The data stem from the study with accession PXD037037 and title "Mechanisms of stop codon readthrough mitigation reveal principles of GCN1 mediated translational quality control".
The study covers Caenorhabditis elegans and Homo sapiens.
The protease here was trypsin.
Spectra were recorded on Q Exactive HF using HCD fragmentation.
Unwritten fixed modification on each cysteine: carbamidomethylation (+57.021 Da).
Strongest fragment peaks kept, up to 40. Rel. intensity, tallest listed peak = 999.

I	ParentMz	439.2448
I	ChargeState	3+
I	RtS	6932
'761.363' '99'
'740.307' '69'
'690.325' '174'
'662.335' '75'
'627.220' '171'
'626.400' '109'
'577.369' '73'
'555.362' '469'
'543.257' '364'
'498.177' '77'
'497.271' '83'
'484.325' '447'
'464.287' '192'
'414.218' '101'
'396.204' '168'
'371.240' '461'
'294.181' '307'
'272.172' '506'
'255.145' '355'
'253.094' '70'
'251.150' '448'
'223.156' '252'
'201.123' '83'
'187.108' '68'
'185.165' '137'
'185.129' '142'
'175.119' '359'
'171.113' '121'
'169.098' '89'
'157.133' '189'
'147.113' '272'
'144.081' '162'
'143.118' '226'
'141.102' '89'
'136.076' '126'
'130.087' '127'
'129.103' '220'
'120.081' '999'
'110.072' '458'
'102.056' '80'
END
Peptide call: HLYEFAAIVPR - 99%
PTMs: none | Mass error: +3.1 ppm | Intensity explained: 71% | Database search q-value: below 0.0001 | Source protein: RING-type domain-containing protein (C38D9.2, Q9XVC4) | Neutral mass: 1314.713 Da | Stretches of unproven order: H1-L2
Ion assignments:
| m/z | ion |
|---|---|
| 102.06 | immonium E |
| 110.07 | immonium H |
| 120.08 | immonium F |
| 136.08 | immonium Y |
| 157.13 | int AI-CO |
| 175.12 | y1 |
| 185.13 | int AI |
| 223.16 | a2 |
| 251.15 | b2 |
| 255.15 | y2-NH3 |
| 272.17 | y2 |
| 371.24 | y3 |
| 396.20 | b3-H2O |
| 414.22 | b3 |
| 484.33 | y4 |
| 543.26 | b4 |
| 555.36 | y5 |
| 626.40 | y6 |
| 662.34 | a5 |
| 690.33 | b5 |
| 761.36 | b6 |